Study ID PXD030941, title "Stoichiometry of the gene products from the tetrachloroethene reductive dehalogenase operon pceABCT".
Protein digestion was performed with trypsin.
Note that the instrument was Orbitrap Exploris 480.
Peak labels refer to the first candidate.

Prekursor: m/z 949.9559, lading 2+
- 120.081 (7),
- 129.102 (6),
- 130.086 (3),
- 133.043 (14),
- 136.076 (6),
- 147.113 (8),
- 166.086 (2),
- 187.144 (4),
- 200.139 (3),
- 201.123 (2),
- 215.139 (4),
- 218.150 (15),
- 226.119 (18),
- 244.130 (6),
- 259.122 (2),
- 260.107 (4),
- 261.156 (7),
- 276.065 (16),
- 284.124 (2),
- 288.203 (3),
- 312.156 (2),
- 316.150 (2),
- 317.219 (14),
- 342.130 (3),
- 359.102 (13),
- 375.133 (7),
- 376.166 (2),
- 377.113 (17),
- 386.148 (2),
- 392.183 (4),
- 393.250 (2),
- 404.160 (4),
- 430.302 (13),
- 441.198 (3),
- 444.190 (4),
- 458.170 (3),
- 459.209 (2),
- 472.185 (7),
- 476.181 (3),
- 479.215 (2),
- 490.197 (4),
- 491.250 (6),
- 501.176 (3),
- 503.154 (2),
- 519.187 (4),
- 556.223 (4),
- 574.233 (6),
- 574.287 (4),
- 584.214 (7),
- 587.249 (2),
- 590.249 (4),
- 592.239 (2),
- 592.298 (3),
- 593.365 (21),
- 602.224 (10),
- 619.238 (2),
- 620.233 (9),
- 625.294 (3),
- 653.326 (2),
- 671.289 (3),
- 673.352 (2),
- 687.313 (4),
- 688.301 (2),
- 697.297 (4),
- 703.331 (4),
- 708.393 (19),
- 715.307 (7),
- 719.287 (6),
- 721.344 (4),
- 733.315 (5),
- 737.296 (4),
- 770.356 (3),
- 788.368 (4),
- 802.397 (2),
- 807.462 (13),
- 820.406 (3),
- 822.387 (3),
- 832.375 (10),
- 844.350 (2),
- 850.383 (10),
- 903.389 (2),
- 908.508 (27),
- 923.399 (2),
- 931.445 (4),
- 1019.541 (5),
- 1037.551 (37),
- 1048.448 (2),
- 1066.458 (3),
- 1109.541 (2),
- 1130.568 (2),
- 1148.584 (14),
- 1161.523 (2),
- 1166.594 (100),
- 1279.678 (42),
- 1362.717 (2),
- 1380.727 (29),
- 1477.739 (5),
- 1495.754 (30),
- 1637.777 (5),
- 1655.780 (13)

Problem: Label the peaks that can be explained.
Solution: 147.113 y1 +K, 218.150 y2 +A, 317.219 y3 +V, 430.302 y4 +L, 593.365 y5 +Y, 708.393 y6 +D, 807.462 y7 +V, 908.508 y8 +T, 1037.551 y9 +E, 1166.594 y10 +E, 1279.678 y11 +I, 1380.727 y12 +T, 1495.754 y13 +D, 1655.780 y14 +C(+57.02), 244.130 b3 +GSV, 404.160 b4 +C(+57.02), 519.187 b5 +D, 620.233 b6 +T, 733.315 b7 +I, 129.102 y1-H2O, 130.086 y1-NH3, 200.139 y2-H2O, 201.123 y2-NH3, 1019.541 y9-H2O, 1148.584 y10-H2O, 1362.717 y12-H2O, 1477.739 y13-H2O, 1637.777 y14-H2O, 226.119 b3-H2O, 386.148 b4-H2O, 501.176 b5-H2O, 602.224 b6-H2O, 715.307 b7-H2O, 844.350 b8-H2O, 376.166 a4, 592.239 a6, 187.144 internal TI-CO, 215.139 internal TI, 260.107 internal VC(+57.02), 276.065 internal C(+57.02)D, 316.150 internal TVD, 359.102 internal C(+57.02)DT-H2O, 375.133 internal VC(+57.02)D, 377.113 internal C(+57.02)DT, 392.183 internal DYL, 459.209 internal DTIE, 476.181 internal VC(+57.02)DT, 479.215 internal TVDY, 490.197 internal C(+57.02)DTI, 491.250 internal VDYL, 133.043 immonium C(cam), 136.076 immonium Y

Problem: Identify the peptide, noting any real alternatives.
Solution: GSVC(+57.02)DTIEETVDYLVAK (0.99)

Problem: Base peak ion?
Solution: The ion observed at m/z 1166.594 is y10. It represents the last 10 residues (EETVDYLVAK), charge 1+.

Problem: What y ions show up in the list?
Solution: y1, y2, y3, y4, y5, y6, y7, y8, y9, y10, y11, y12, y13 and y14.

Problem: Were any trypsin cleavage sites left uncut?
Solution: No, none.

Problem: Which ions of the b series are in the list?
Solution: b3, b4, b5, b6 and b7.